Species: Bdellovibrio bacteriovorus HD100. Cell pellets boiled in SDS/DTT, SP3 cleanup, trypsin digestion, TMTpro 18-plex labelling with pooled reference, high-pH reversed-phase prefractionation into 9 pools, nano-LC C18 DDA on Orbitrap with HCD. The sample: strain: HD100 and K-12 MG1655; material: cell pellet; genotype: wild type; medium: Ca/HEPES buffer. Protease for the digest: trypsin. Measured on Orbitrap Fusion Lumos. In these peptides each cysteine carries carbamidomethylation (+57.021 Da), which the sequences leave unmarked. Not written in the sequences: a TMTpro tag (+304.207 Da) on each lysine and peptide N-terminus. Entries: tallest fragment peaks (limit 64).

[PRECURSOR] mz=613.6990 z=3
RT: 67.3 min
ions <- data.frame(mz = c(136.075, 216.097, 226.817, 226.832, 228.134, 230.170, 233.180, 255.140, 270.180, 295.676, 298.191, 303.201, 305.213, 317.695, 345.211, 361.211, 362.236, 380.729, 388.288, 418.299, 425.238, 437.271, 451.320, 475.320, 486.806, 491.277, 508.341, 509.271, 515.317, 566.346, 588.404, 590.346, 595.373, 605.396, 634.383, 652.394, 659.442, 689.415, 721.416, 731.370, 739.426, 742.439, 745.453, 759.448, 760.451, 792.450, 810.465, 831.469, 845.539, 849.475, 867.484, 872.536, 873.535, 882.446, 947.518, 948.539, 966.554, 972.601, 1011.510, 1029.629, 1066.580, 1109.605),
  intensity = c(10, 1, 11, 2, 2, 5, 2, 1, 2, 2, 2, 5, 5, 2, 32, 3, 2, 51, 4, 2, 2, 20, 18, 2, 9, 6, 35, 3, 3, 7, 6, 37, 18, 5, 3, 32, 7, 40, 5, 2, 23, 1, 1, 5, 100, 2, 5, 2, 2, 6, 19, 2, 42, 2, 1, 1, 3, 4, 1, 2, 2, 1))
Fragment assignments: [(451.320, "y_1 +K"), (508.341, "y_2 +G"), (595.373, "y_3 +S"), (298.191, "y_3++"), (652.394, "y_4 +G"), (739.426, "y_5 +S"), (810.465, "y_6 +A"), (867.484, "y_7 +G"), (966.554, "y_8 +V"), (362.236, "b_1 +G"), (491.277, "b_2 +E"), (590.346, "b_3 +V"), (689.415, "b_4 +V"), (760.451, "b_5 +A"), (873.535, "b_6 +L"), (972.601, "b_7 +V"), (1029.629, "b_8 +G"), (634.383, "y_4-H2O"), (317.695, "y_4-H2O++"), (721.416, "y_5-H2O"), (361.211, "y_5-H2O++"), (792.450, "y_6-H2O"), (849.475, "y_7-H2O"), (425.238, "y_7-H2O++"), (948.539, "y_8-H2O"), (742.439, "b_5-H2O"), (845.539, "a_6"), (216.097, "GAS internal"), (228.134, "VGA internal"), (270.180, "VVA internal"), (305.213, "tag ion")]
Peptide call: GEVVALVGASGSGK (0.99)
Molecular formula: C68[13C]14H141N17[15N]4O25 | Theoretical neutral mass: 1838.0759 Da | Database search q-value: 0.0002 | Protein match: ABC transporter, nucleotide binding/ATPase protein (ygaD, Q6MRD0) | Taxon: Bdellovibrio bacteriovorus | Order not shown by the fragments: none